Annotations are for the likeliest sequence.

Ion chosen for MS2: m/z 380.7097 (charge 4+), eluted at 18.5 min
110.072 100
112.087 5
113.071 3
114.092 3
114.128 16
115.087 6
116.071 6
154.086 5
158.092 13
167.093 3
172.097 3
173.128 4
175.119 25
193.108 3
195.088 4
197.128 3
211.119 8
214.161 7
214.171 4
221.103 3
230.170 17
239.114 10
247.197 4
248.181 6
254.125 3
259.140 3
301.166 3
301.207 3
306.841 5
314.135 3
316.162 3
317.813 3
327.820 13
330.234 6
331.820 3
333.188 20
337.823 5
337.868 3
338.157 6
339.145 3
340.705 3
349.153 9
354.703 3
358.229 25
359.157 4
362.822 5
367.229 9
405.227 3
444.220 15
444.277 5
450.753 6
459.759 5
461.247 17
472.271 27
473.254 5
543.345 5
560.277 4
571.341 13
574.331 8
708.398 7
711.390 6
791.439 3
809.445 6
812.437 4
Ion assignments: {"175.119": "y1 +R", "333.188": "y3 +GT", "461.247": "y4 +Q", "574.331": "y5 +L", "711.390": "y6 +H", "812.437": "y7 +T", "358.229": "b1 +[TMT6plex]-Q", "472.271": "b2 +N", "571.341": "b3 +V", "708.398": "b4 +H", "354.703": "b4²⁺", "809.445": "b5 +T", "405.227": "b5²⁺", "158.092": "y1-NH3", "259.140": "y2-NH3", "444.220": "y4-NH3", "791.439": "b5-H2O", "330.234": "a1", "444.277": "a2", "543.345": "a3", "211.119": "int. HT-CO", "221.103": "int. HT-H2O", "239.114": "int. HT", "110.072": "immonium H", "112.087": "immonium R-NH3", "230.170": "intact tag"}
Candidates:
#1 [TMT6plex]-QNVHTHLQGTR	99%
Mass error: -8.0 ppm
Bonds covered: 9 of 10
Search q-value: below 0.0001
Observed mass: 1518.810 Da

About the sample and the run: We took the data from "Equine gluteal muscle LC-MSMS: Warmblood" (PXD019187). Species of origin: Equus caballus. Snap-frozen gluteal muscle in RIPA buffer; FASP trypsin digest; C18 desalting; TMT10 labelling, pooled; OFFGEL fractionation into 12 fractions; EASY-nLC 1200 C18 nano-LC; Q Exactive HF-X, top 20 HCD. Conditions of this sample: strain: Warmblood; material: gluteus medius muscle; mixed groups: myofibrillar myopathy and control horses in one TMT10 set; extract: RIPA buffer protein extract, tryptic peptides. Digestion protease: trypsin.